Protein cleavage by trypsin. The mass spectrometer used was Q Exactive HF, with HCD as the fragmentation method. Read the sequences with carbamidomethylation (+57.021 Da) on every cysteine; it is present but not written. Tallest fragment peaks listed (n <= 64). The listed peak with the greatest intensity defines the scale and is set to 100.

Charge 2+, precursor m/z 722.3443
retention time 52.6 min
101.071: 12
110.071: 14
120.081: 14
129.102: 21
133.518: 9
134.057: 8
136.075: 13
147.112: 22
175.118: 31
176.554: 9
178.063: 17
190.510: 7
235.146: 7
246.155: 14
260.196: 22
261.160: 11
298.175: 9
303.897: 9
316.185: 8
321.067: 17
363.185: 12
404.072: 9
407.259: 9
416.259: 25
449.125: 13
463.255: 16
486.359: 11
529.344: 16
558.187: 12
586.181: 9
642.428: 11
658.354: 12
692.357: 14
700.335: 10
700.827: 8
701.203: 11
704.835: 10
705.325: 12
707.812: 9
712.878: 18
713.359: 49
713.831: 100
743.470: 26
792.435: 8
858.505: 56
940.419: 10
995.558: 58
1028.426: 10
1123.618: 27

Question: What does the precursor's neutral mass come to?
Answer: 1442.674 Da, i.e. (m/z − 1.00728) × 2.

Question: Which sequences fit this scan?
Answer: CCQHDTILGIAR
How sure: confident
Alternatives: none found

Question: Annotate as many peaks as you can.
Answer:
mz,ion
713.831,precursor-NH3++
995.558,y9
858.505,y8
175.118,y1
1123.618,y10
743.470,y7
416.259,y4
321.067,b2
529.344,y5
246.155,y2
110.071,immonium H
449.125,b3
101.071,immonium Q
558.187,a4
642.428,y6
701.203,b5
1028.426,b8
586.181,b4

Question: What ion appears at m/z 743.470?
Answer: The identity of the m/z 743.470 peak is y7: the last 7 residues (TILGIAR), charge 1+.

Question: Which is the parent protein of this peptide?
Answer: Colipase (Clps, Q9CQC2, Mus musculus), residues 45 to 56.

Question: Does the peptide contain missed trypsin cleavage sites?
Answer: Zero.